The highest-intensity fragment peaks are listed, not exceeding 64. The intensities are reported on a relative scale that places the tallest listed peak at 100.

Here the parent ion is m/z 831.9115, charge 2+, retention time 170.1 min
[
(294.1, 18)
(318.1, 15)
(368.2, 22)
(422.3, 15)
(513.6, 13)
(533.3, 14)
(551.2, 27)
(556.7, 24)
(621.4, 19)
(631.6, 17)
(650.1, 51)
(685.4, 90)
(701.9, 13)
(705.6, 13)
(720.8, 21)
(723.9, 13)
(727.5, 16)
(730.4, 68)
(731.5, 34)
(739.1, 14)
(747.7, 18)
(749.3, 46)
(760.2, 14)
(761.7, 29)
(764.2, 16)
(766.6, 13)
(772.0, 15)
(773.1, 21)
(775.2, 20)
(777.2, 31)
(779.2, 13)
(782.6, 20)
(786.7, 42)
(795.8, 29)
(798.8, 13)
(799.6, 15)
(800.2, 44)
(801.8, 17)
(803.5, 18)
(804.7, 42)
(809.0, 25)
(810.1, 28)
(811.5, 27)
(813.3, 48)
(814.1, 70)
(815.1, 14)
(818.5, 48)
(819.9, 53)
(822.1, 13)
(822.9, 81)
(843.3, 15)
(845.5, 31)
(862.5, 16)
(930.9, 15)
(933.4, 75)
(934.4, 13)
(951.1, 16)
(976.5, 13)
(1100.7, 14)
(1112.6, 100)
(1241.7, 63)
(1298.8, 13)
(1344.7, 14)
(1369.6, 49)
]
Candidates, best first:
* (tmt)-TNDAVDGPIEGAQF: 0.99
PTMs: a TMT 6/10/11-plex tag on the N-terminus; Chemical formula: C69[13C]4H112N17[15N]O26; Calculated mass: 1661.8100 Da; Bond coverage: 7 of 13; From protein: Phospholipid-transporting ATPase (Atp11c, D3ZFC5); Protein positions: 476-489; Organism: Rattus norvegicus; Cleavage: one end was not made by the enzyme
Labelled peaks:
y(2) 294.1
y(4) 422.3
y(5)-18 533.3
y(5) 551.2
b(4) 631.6
b(5) 730.4
b(5) 13C 731.5
y(8) 818.5
precursor-18^2 822.9
b(6) 845.5
y(9) 933.4
y(9) 13C 934.4
b(9) 1112.6
b(10) 1241.7
b(11) 1298.8
b(12) 1369.6

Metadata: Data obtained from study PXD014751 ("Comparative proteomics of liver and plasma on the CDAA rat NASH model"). The origin of the sample is Rattus norvegicus. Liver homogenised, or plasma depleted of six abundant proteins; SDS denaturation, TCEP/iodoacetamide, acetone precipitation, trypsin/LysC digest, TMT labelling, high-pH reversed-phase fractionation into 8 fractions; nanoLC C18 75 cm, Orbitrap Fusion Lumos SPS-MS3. Sample details: strain: Han Wistar (RjHan:WI); time: 12 weeks on diet; diet: CDAA and CSAA animals mixed in one TMT plex. enzyme=trypsin. The instrument in this experiment was Orbitrap Fusion Lumos; ions were fragmented by CID. Low-resolution MS/MS; allow 0.5 m/z on fragment masses.